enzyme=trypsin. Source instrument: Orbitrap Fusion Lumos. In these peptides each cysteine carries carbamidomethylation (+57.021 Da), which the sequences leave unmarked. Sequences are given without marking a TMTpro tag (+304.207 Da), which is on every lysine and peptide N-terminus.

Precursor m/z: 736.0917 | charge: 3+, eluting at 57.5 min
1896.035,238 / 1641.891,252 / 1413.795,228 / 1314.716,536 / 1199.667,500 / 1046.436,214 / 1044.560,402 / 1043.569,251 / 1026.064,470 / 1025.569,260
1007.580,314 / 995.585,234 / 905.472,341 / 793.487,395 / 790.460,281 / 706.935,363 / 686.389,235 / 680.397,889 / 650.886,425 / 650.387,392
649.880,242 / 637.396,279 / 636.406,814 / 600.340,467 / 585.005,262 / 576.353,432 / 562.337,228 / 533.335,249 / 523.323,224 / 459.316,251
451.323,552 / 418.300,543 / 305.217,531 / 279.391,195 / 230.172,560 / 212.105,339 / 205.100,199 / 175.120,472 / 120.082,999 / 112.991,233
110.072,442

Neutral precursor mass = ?
2205.253 Da, from (m/z − 1.00728) × 3.

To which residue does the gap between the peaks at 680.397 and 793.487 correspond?
For a gap of 113.090, the match is leucine or isoleucine (L/I), with residue mass 113.084.

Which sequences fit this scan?
#1 LFDLVDGFAESTKR: 0.90

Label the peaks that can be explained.
y1 +R at 175.120; y6 at 995.585; y8 +GF at 1199.667; y8^2 at 600.340; y9 +D at 1314.716; y12 +DLV at 1641.891; b1 +L at 418.300; b3 +FD at 680.397; b4 +L at 793.487; b6 +VD at 1007.580; Imm-F at 120.082; cleaved tag at 305.217

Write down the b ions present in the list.
b1, b3, b4 and b6.